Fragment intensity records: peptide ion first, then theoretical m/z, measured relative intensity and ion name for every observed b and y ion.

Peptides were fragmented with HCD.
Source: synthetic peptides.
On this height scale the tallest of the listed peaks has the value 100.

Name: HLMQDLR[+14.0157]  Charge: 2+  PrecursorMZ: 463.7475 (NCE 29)
189.135 12 y1
251.150 63 b2
302.219 93 y2
382.191 5 b3
417.246 6 y3
510.249 2 b4
545.304 12 y4
625.276 28 b5
676.345 100 y5
789.429 60 y6

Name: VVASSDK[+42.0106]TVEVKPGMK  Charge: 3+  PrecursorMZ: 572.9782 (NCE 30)
147.113 7 y1
199.144 29 b2
270.181 3 b3
432.228 26 y4
560.323 13 y5
579.831 7 y10++
637.345 8 y11++
659.391 9 y6
680.861 18 y12++
724.377 28 y13++
729.378 2 b7
759.895 100 y14++
788.433 18 y7
809.429 12 y15++
887.502 14 y8
988.550 17 y9
1158.655 3 y10
1273.682 1 y11

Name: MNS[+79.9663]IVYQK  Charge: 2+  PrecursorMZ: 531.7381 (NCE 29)
147.113 43 y1
246.091 43 b2
275.171 31 y2
413.089 13 b3
438.235 100 y3
466.218 10 y7++
537.303 79 y4
625.242 8 b5
650.387 26 y5
817.386 38 y6
931.428 31 y7

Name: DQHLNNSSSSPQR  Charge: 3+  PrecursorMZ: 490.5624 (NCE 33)
175.119 16 y1
200.619 28 y3++
244.093 8 b2
244.135 6 y4++
303.178 7 y2
304.643 4 b5++
361.664 7 b6++
381.152 20 b3
400.230 94 y3
405.180 8 b7++
487.262 53 y4
494.236 16 b4
574.294 100 y5
608.279 20 b5
661.326 55 y6
722.322 18 b6
748.358 11 y7
809.354 6 b7
896.386 2 b8

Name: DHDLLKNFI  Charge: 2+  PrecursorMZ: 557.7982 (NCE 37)
132.102 10 y1
253.093 100 b2
279.170 16 y2
368.120 72 b3
418.717 8 b7++
481.204 53 b4
492.251 4 b8++
521.308 11 y4
594.288 28 b5
722.383 4 b6
836.426 3 b7

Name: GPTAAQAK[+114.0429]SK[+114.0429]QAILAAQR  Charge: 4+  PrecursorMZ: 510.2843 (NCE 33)
155.081 16 b2
175.119 13 y1
223.130 1 y4++
256.129 9 b3
279.672 4 y5++
303.178 6 y2
327.166 4 b4
374.215 29 y3
398.203 6 b5
445.252 83 y4
526.262 4 b6
558.336 100 y5
584.807 2 b10++
597.299 4 b7
671.420 14 y6
684.355 8 b12++
721.415 2 y11++
740.897 3 b13++
742.457 8 y7
756.934 2 y12++
839.437 4 b8
856.482 3 y14++
870.516 4 y8

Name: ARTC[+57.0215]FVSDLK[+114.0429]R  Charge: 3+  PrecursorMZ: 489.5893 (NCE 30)
175.119 7 y1
228.146 1 b2
245.116 2 b4++
265.674 2 y3++
318.650 4 b5++
323.188 1 y4++
329.193 2 b3
366.704 5 y5++
368.184 2 b6++
411.700 4 b7++
417.257 12 y2
489.224 36 b4
530.341 21 y3
636.292 68 b5
645.368 24 y4
732.400 100 y5
735.361 12 b6
822.393 1 b7
831.468 9 y6
937.420 6 b8

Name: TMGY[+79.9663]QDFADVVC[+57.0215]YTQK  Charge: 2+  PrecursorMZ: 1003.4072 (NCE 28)
233.095 9 b2
275.171 6 y2
290.117 21 b3
376.219 41 y3
533.147 41 b4
539.282 33 y4
661.205 8 b5
699.313 100 y5
776.232 14 b6
798.381 72 y6
887.363 5 y14++
897.450 39 y7
923.300 10 b7
1012.477 74 y8
1083.514 99 y9
1109.365 19 b9
1208.433 17 b10
1230.582 47 y10
1345.609 55 y11
1473.668 25 y12
1773.719 15 y14

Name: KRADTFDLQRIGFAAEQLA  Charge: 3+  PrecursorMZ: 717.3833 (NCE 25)
203.139 16 y2
331.198 3 y3
460.240 1 y4
471.267 1 b4
474.251 3 b8++
538.298 1 y10++
602.314 2 y6
616.331 4 b10++
672.873 8 b11++
701.383 3 b12++
774.918 9 b13++
810.436 20 b14++
834.410 2 b7
845.955 31 b15++
910.476 44 b16++
919.488 3 y9
974.505 100 b17++

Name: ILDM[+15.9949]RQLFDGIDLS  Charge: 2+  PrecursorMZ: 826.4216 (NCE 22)
219.134 4 y2
227.175 3 b2
334.161 5 y3
342.202 2 b3
504.266 2 y5
574.792 4 b9++
603.303 13 b10++
619.293 5 y6
645.339 1 b5
659.845 13 b11++
713.338 1 y12++
717.358 100 b12++
766.362 5 y7
773.397 3 b6
773.900 28 b13++
886.482 9 b7
1033.550 9 b8
1148.577 5 b9
1205.598 3 b10
1318.682 8 b11
1425.668 2 y12
1433.709 5 b12

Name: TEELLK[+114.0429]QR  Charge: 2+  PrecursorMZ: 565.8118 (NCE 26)
175.119 12 y1
231.098 75 b2
303.178 30 y2
329.703 3 y4++
360.140 58 b3
386.245 4 y5++
450.767 14 y6++
473.224 29 b4
515.288 7 y7++
545.315 81 y3
586.308 9 b5
658.399 78 y4
771.484 58 y5
828.446 10 b6
900.526 100 y6
956.505 3 b7
1029.569 3 y7